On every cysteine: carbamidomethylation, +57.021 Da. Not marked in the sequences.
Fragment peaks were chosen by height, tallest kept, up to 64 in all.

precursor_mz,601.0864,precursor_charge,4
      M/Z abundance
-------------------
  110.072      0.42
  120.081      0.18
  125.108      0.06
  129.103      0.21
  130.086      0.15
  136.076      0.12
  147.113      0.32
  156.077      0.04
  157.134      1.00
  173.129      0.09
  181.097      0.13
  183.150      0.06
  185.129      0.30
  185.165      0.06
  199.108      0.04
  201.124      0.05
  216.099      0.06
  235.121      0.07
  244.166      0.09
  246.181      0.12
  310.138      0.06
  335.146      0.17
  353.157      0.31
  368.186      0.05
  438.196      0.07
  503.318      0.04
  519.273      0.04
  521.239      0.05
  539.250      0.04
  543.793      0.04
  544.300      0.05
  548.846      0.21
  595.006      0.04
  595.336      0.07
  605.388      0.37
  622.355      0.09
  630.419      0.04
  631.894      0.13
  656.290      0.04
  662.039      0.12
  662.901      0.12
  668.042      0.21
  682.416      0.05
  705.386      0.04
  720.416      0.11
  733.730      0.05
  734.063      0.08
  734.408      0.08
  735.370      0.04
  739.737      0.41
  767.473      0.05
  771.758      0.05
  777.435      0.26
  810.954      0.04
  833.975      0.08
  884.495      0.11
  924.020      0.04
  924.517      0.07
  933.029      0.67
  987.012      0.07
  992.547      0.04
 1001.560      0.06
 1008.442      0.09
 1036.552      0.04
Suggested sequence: ALSQHPTLNDDLPNRIISGLVK
Match confidence: 99%
Modified residues: none | Elemental formula: C105H177N31O33 | Precursor mass error: +1.7 ppm | From protein: Flavin-containing monooxygenase 5 (FMO5, P49326) | Location: 278-299 | Organism: Homo sapiens | Neutral mass: 2400.316 Da
Assignments: [(110.072, "immonium H"), (129.103, "y_1-H2O"), (130.086, "y_1-NH3"), (147.113, "y_1"), (157.134, "a_2"), (173.129, "int. LS-CO"), (181.097, "int. PT-H2O"), (185.129, "b_2"), (199.108, "int. PT"), (201.124, "int. LS"), (216.099, "int. SQ"), (235.121, "int. HP"), (244.166, "a_3"), (246.181, "y_2"), (335.146, "int. SQH-H2O"), (353.157, "int. SQH"), (503.318, "y_5"), (519.273, "b_5-H2O"), (548.846, "y_10++"), (605.388, "y_11++"), (622.355, "y_17+++"), (656.290, "int. PTLNDD"), (662.901, "y_12++"), (668.042, "y_18+++"), (720.416, "y_13++"), (739.737, "y_20+++"), (777.435, "y_14++"), (833.975, "y_15++"), (884.495, "y_16++"), (924.020, "y_17-H2O++"), (924.517, "y_17-NH3++"), (933.029, "y_17++"), (992.547, "y_18-H2O++"), (1001.560, "y_18++")]

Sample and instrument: The biological material was derived from Homo sapiens. Sample details: method: Q Exactive, LC-MS/MS. The enzyme used for digestion was trypsin. The data were collected using HCD fragmentation.